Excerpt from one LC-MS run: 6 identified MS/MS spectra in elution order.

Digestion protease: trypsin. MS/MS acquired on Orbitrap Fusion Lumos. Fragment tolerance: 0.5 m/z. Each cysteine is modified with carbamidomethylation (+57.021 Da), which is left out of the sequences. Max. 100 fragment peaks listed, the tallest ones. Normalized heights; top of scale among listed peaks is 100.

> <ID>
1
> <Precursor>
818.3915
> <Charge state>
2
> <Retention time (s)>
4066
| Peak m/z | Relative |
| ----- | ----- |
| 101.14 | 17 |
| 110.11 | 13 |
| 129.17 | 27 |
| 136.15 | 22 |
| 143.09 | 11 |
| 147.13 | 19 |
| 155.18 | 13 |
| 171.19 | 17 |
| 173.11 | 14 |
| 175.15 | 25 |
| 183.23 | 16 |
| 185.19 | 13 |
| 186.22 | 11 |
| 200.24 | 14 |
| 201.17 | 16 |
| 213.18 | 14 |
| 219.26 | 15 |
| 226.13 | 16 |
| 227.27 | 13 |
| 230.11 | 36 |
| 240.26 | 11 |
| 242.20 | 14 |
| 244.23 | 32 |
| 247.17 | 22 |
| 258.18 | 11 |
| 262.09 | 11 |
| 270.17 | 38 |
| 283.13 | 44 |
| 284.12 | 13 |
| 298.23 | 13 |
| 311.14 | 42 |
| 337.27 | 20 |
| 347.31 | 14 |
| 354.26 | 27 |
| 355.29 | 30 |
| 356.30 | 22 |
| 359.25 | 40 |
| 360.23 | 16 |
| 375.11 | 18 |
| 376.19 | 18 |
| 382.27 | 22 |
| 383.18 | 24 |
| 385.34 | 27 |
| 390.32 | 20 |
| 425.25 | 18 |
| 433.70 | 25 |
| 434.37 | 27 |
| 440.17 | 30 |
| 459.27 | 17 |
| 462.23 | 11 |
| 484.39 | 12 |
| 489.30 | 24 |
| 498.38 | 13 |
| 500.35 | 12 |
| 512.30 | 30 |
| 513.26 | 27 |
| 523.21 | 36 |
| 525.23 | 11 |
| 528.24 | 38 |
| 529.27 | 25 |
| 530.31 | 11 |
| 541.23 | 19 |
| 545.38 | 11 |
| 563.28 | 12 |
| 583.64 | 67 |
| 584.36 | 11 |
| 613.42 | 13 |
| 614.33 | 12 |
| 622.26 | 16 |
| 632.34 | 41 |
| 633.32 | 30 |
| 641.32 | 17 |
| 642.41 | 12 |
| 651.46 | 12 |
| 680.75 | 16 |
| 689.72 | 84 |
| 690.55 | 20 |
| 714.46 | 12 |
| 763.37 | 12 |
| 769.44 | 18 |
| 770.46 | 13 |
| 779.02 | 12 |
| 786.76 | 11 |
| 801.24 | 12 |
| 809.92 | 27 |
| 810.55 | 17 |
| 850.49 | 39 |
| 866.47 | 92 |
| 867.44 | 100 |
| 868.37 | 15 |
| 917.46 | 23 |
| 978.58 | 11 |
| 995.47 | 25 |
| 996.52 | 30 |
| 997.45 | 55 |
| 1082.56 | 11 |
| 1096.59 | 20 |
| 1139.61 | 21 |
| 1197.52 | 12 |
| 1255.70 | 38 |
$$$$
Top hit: [Gln->pyro-Glu]-QFPDGIEPHGTDALR (0.99)
Mods: cyclisation to pyroglutamate on the N-terminus; Calculated monoisotopic mass: 1634.7689 Da
Marked peaks: imm(H) (110.11), y1 (175.15), b2-NH3 (242.20), y2-H2O (270.17), y3 (359.25), y7++ (385.34), y8++ (433.70), y9++ (498.38), b5 (528.24), y11++ (583.64), y6 (632.34), b6 (641.32), y13++ (689.72), y7 (769.44), y8 (866.47), b8 (867.44), b8 M+1 (868.37), y9 (995.47)

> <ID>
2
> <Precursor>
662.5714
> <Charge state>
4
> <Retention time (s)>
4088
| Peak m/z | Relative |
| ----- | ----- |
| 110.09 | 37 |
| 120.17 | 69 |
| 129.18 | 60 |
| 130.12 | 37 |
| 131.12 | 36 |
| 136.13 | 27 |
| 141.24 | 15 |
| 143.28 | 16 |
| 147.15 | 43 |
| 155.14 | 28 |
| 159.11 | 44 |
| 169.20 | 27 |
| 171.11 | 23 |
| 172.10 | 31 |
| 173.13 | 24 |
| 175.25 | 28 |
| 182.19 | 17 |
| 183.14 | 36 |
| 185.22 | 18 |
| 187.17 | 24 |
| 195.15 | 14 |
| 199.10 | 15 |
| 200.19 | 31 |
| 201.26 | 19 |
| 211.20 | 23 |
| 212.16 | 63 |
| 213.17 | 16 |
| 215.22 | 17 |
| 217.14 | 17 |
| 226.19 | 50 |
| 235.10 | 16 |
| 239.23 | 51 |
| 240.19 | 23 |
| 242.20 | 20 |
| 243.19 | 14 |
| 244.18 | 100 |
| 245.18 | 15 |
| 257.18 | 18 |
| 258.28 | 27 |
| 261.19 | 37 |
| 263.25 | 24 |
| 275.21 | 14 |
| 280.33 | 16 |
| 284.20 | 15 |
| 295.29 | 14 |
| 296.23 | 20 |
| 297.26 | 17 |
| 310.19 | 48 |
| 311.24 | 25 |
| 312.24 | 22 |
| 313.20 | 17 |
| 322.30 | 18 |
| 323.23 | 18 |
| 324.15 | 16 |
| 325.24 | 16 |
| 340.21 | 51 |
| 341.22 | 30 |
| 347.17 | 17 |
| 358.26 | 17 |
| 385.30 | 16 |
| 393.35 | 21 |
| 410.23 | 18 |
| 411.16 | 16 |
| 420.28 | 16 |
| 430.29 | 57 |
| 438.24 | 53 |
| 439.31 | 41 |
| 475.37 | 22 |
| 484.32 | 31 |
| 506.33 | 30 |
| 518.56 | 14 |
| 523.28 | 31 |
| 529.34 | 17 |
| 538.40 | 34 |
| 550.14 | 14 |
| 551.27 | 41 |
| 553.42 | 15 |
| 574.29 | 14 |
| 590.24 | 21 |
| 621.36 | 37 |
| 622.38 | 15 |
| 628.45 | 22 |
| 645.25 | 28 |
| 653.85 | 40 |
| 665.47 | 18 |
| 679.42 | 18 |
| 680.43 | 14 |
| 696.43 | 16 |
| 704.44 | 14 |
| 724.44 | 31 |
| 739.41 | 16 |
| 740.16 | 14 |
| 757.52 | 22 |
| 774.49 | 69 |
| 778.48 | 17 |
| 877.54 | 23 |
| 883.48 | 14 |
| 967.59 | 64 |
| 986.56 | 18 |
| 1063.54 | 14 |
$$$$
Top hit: THAPVDFDTSVASTITSHDAGYINK (0.99)
Mods: none; Calculated monoisotopic mass: 2646.2562 Da
Marked peaks: imm(H) (110.09), imm(F) (120.17), y1-H2O (129.18), imm(Y) (136.13), y1 (147.15), a2 (211.20), b2 (239.23), y2 (261.19), b3 (310.19), b5 (506.33), y10++ (553.42), b6 or b12++ (621.36), y6 (665.47), y14++ (739.41)

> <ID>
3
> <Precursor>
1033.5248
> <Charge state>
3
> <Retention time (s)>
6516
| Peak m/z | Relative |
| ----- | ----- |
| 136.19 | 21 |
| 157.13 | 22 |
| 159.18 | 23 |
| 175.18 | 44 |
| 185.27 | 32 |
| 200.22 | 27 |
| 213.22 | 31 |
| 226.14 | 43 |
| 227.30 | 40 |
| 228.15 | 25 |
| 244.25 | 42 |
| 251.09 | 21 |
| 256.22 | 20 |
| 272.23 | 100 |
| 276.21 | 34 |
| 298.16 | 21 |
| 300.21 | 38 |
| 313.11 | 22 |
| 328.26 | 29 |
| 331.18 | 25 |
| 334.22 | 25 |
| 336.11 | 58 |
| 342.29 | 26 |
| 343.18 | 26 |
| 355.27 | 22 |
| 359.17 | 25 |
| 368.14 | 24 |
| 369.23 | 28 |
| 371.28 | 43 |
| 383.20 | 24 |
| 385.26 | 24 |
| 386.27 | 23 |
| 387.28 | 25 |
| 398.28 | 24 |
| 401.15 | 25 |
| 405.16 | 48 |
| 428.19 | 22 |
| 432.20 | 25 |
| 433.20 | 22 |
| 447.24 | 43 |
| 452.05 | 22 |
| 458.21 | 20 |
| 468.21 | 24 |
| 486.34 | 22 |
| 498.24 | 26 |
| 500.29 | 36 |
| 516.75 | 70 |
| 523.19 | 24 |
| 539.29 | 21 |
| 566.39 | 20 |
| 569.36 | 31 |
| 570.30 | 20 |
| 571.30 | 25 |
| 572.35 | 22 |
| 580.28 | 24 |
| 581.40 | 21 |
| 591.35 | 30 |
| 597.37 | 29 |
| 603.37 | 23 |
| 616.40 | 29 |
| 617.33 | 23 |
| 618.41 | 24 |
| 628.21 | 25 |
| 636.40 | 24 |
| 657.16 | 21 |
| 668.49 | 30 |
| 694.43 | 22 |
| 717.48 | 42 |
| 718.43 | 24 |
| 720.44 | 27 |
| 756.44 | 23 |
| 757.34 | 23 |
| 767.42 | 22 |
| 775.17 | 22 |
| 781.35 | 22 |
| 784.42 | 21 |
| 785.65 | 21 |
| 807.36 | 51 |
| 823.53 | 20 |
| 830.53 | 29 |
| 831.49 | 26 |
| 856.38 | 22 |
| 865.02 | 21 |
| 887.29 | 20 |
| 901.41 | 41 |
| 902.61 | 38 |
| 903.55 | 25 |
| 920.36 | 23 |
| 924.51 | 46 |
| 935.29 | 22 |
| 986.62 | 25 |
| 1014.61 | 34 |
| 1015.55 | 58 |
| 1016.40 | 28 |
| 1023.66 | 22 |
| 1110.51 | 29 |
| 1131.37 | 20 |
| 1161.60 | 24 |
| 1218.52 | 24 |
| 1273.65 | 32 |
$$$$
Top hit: SALVEDGIATVQAGAGIVLDSVPQSEADETR (0.85); alternatively SALVENGIATVQAGAGIVLDSVPQSEADETR isolated at M+1 (0.15)
More than one peptide fits the precursor and some of the fragments.
Mods: none; Calculated monoisotopic mass: 3097.5415 Da
Marked peaks for the first candidate: y1-H2O (157.13), b2 (159.18), y1 (175.18), a3 (244.25), b3 (272.23), y2 (276.21), b4 (371.28), y3-H2O (387.28), y3 (405.16), y8++ (468.21), b5 (500.29), y9++ (516.75), y10++ (566.39), y5 (591.35), b6-H2O (597.37), y6 (720.44), b8-H2O (767.42), y7 (807.36), y11 (1218.52)

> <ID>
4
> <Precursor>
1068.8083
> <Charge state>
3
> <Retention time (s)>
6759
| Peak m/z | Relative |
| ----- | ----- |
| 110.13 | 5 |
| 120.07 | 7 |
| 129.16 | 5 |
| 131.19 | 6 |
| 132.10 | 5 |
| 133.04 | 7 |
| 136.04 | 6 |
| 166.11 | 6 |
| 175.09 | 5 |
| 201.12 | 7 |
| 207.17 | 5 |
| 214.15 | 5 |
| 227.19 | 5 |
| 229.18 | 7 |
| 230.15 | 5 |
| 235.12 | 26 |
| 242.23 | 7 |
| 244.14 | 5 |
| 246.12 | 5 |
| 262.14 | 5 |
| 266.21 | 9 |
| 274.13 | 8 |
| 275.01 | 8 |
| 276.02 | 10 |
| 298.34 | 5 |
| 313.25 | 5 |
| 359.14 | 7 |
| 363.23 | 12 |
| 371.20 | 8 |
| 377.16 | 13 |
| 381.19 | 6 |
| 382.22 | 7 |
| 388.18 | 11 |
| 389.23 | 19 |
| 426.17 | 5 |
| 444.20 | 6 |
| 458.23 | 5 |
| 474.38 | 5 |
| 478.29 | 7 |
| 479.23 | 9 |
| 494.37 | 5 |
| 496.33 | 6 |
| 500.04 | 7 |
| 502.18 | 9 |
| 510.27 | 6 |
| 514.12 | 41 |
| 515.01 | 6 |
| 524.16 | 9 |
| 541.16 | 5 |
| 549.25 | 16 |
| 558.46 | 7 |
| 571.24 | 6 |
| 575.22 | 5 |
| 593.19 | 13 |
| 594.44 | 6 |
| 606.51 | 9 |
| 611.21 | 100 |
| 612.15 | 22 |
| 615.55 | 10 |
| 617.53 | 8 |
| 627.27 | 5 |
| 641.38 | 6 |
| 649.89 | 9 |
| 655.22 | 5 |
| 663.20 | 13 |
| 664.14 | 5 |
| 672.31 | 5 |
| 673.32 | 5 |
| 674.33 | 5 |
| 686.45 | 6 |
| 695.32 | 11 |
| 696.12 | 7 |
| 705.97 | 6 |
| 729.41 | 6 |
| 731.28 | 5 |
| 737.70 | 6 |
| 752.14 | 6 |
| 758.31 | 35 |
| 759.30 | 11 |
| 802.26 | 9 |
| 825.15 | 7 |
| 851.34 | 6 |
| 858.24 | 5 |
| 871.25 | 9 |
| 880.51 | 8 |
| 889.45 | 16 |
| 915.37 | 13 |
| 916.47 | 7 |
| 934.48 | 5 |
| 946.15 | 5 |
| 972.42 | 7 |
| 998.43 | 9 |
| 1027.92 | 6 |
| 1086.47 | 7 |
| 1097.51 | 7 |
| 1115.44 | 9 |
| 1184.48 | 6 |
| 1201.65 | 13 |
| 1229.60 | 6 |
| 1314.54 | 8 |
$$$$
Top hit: IQEM[Oxidation]HM[Oxidation]LTVNCLCDLIDNTLFPHQDD (0.99)
Mods: oxidation on M4 and oxidation on M6; Calculated monoisotopic mass: 3203.4032 Da
Marked peaks: imm(H) (110.13), imm(F) (120.07), a2 (214.15), b2 (242.23), b3 (371.20), y3 (377.16), b7++ (458.23), y4 (514.12), y4 M+1 (515.01), y5-H2O (593.19), y5 (611.21), y5 M+1 (612.15), b10++ (615.55), b5 (655.22), b11++ (695.32), y6 (758.31), y6 M+1 (759.30), b6 (802.26), y7 (871.25), b14++ (889.45), b7 (915.37), b7 M+1 (916.47), y8 (972.42), b8-H2O (998.43), y9 (1086.47), b9-H2O (1097.51), b9 (1115.44), y10-NH3 (1184.48), b10 (1229.60), y11 (1314.54)

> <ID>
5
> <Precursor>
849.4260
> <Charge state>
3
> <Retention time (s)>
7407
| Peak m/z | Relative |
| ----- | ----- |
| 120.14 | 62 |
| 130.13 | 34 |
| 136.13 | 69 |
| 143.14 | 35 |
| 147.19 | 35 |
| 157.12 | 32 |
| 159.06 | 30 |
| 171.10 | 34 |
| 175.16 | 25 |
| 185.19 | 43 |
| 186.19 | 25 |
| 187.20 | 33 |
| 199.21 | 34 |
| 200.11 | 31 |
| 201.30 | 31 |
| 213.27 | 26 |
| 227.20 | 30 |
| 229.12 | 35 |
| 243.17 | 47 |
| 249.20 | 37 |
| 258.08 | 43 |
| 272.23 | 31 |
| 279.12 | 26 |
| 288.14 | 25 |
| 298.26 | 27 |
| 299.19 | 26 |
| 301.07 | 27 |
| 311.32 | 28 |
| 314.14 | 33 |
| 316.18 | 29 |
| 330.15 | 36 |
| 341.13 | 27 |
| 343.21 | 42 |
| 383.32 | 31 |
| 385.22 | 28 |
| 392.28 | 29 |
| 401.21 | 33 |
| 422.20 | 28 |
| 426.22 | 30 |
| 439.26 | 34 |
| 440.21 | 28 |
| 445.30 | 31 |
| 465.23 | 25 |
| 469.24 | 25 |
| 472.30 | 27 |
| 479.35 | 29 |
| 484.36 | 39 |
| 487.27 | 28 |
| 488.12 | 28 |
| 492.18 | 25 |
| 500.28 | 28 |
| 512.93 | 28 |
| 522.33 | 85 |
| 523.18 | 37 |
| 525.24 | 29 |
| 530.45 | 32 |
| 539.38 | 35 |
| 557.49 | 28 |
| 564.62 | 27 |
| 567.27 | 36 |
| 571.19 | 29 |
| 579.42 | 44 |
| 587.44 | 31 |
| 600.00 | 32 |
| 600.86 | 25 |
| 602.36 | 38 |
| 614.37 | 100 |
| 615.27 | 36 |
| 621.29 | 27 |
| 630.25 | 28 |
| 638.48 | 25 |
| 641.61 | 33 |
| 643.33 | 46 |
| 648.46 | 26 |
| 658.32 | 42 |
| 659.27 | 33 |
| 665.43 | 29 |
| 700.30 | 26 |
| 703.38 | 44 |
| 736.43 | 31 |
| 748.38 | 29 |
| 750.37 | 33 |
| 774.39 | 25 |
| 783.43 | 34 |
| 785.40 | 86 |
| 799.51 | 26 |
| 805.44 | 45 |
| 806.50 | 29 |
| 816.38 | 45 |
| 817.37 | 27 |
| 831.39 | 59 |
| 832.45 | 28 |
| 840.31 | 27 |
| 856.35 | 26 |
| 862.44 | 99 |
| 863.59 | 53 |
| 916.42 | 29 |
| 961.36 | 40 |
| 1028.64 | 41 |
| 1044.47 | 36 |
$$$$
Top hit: ALSEWLTENTSLDVTFIDIPNPA (0.90)
Mods: none; Calculated monoisotopic mass: 2545.2588 Da
Marked peaks: imm(F) (120.14), a2 (157.12), imm(W) (159.06), b2 (185.19), y2 (187.20), b3 (272.23), y3 (301.07), b4 (401.21), b6 (700.30), b15++ (831.39), b17++ (961.36), b9 (1044.47)

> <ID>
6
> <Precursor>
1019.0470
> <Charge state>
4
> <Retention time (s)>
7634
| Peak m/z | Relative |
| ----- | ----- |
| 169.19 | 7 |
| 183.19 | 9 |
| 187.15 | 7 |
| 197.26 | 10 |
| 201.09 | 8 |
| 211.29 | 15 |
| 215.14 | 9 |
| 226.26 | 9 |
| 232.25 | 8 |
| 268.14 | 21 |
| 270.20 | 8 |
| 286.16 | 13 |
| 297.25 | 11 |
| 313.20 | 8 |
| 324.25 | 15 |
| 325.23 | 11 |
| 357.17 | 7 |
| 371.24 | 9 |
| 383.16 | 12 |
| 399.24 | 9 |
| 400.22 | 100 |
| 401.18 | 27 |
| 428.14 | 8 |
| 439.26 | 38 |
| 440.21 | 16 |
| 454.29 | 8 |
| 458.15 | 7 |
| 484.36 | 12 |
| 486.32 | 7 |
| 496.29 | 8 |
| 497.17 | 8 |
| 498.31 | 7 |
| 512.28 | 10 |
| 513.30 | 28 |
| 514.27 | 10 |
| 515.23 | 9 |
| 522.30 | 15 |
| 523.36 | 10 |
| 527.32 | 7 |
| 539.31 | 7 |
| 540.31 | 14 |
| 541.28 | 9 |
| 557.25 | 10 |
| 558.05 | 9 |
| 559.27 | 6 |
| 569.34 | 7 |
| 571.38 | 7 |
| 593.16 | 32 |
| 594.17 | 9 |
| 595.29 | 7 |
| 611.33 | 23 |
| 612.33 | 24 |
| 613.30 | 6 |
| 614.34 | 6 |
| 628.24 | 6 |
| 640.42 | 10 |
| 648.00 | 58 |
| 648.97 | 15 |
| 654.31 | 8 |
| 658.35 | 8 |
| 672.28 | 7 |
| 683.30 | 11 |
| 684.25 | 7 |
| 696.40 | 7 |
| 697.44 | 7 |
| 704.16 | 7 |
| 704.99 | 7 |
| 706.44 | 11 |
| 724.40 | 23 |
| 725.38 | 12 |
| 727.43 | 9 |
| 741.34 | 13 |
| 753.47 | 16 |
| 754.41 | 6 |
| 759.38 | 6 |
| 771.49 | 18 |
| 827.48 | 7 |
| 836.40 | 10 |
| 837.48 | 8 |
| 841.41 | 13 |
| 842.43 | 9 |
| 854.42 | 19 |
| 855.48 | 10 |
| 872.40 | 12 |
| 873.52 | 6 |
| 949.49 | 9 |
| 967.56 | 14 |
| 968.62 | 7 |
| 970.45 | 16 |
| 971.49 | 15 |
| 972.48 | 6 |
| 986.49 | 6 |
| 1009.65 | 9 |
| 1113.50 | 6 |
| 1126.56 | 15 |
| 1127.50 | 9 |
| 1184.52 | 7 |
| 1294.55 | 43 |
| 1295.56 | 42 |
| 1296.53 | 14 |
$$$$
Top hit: ITALGDTVTIQALSDNGASLLPLLDTALPAGVENDVLPAGR isolated at M+1 (0.90)
Mods: none; Calculated monoisotopic mass: 4071.1740 Da
Marked peaks: a2 (187.15), b2 (215.14), y2 (232.25), b3-H2O (268.14), b3 (286.16), a4 (371.24), y4-NH3 (383.16), b4 (399.24), y4 (400.22), y4 M+1 (401.18), y5-NH3 (496.29), y5 (513.30), y5 M+1 (514.27), b6 (571.38), b12++ (593.16), y6 (612.33), y6 M+1 (613.30), y13++ (648.00), b7-H2O (654.31), b7 (672.28), y7 (727.43), b8-H2O (753.47), b8-H2O M+1 (754.41), b8 (771.49), y8 (841.41), b9-H2O (854.42), b9-H2O M+1 (855.48), b9 (872.40), b9 M+1 (873.52), b10-H2O (967.56), b10-H2O M+1 (968.62), y9 (970.45), y20++ (1009.65), b11 (1113.50), y11 (1126.56), y11 M+1 (1127.50), b12 (1184.52), y13 (1294.55), y13 M+1 (1295.56)